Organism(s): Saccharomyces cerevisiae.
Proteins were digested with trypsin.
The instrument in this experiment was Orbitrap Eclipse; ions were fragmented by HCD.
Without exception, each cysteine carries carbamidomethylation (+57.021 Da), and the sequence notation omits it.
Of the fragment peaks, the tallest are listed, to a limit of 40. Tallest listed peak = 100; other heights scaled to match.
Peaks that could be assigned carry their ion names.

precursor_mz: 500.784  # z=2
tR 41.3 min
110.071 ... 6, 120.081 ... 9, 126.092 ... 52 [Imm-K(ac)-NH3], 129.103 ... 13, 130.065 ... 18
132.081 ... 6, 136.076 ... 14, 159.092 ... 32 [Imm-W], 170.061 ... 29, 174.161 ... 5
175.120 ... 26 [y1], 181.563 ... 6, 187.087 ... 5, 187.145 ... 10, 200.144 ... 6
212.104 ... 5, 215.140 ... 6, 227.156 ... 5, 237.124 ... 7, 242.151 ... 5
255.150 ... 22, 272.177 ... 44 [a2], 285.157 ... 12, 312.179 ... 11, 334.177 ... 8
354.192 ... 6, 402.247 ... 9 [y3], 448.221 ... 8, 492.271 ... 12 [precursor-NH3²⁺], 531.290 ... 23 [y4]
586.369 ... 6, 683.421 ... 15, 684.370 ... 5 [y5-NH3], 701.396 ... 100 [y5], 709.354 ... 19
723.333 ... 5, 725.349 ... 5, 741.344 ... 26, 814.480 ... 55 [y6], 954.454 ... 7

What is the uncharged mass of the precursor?
999.553 Da; that is (m/z − 1.00728) times 2.

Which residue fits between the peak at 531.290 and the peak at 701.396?
Subtraction gives 170.106, which matches the residue mass of lysine (K) with acetylation (170.106).

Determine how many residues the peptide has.
7 residues.

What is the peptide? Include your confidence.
{"WIK[Acetyl]ENLR": 0.99}

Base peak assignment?
The peak at m/z 701.396 is y5: the last 5 residues (KENLR), charge 1+.

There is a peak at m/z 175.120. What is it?
m/z 175.120 is assigned as y1, that is, the last residue (R), charge 1+.

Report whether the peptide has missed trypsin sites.
Zero missed sites.

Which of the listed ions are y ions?
y1, y3, y4, y5 and y6.